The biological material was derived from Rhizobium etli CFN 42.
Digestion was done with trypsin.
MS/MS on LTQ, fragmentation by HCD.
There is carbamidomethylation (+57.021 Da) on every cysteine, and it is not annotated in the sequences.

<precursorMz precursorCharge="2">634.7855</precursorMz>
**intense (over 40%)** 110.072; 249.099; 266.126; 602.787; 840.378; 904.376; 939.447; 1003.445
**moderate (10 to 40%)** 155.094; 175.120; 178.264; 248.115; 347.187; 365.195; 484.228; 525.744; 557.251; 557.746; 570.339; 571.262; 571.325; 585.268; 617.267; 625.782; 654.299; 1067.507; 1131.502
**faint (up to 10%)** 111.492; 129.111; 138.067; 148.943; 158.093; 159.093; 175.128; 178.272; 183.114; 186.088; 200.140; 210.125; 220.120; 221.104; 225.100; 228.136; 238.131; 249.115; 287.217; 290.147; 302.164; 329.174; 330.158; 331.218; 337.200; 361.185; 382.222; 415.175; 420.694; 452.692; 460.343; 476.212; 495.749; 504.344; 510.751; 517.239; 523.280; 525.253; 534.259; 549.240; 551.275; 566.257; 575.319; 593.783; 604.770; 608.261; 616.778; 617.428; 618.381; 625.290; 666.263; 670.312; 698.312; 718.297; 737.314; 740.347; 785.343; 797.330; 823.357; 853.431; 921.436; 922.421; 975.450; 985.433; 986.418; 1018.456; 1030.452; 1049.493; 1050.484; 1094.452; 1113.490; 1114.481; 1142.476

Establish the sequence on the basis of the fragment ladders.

The 2+ precursor ion, m/z 634.7855, has neutral mass 1267.556 Da.

Starting from water plus a proton (19.018), the y series reads from the C-terminus:
y1 175.120: +156.102 = R
y2 290.147: +115.027 = D
y4 484.228: +194.081 = maybe G + H; order not shown
y5 571.262: +87.034 = S
y6 718.297: +147.035 = M(+15.99)
y7 904.376: +186.079 = W
y8 1003.445: +99.069 = V
y9 1131.502: +128.057 = Q
Subtracting the last y ion from MH+: 137.06 = H

Start at 1.007 (a proton) and follow the b series from the N-terminus:
b2 266.126: +265.119 = maybe H + Q; order not shown
b3 365.195: +99.069 = V
b4 551.275: +186.080 = W
b5 698.312: +147.037 = M(+15.99)
b6 785.343: +87.031 = S
b ion 1094.452: +309.109 = unidentified residues
Gap between the last b ion and the whole peptide (MH+, less water): 156.10 = R

The steps fix HQVWM(+15.99)S[194.081 Da]DR, where a mass stands for residues that they leave open.

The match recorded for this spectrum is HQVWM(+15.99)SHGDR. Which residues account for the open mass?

194.081 Da is HG, whose residues add up to 194.080.
The peptide's calculated mass is 1267.552 Da.

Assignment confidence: confident
Marked peaks:
175.120: y1+
290.147: y2+
484.228: y4+
571.262: y5+
718.297: y6+
904.376: y7+
452.692: y7++
1003.445: y8+
1131.502: y9+
566.257: y9++
266.126: b2+
365.195: b3+
551.275: b4+
698.312: b5+
785.343: b6+
1094.452: b9+
158.093: y1-NH3+
654.299: y6-CH4SO+
840.378: y7-CH4SO+
420.694: y7-CH4SO++
939.447: y8-CH4SO+
985.433: y8-H2O+
986.418: y8-NH3+
1067.507: y9-CH4SO+
1113.490: y9-H2O+
1114.481: y9-NH3+
534.259: y9-CH4SO++
557.251: y9-H2O++
557.746: y9-NH3++
248.115: b2-H2O+
249.099: b2-NH3+
347.187: b3-H2O+
1030.452: b9-CH4SO+
238.131: a2+
337.200: a3+
523.280: a4+
670.312: a5+
602.787: precursor-CH4SO++
625.782: precursor-H2O++
200.140: int QV-CO
225.100: int SH
228.136: int QV
110.072: immonium H
159.093: immonium W